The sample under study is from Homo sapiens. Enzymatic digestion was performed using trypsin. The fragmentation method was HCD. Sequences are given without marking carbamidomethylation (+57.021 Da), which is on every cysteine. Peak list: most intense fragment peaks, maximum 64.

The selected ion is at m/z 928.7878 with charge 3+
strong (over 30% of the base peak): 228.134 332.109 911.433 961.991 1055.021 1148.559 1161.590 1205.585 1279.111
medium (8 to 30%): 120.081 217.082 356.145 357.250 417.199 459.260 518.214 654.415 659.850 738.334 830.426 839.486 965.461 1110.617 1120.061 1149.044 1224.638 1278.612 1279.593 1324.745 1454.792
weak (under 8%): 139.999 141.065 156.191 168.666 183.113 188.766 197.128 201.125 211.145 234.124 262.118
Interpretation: LNFN[+0.9840]GEGEPEELMVDNWRPAQPLK 65%; LNFNGEGEPEELMVDNWRPAQPLK isolated at M+1 20%
Source protein: Carbonic anhydrase 2 (CA2, P00918)
Species: Homo sapiens
Ions assigned under the best match: 120.081 imm. F | 228.134 b2+ | 356.145 internal EPE | 357.250 y3+ | 961.991 y16++ | 1055.021 y18++ | 1205.585 y21++ | 1224.638 y10+ | 1279.111 y22++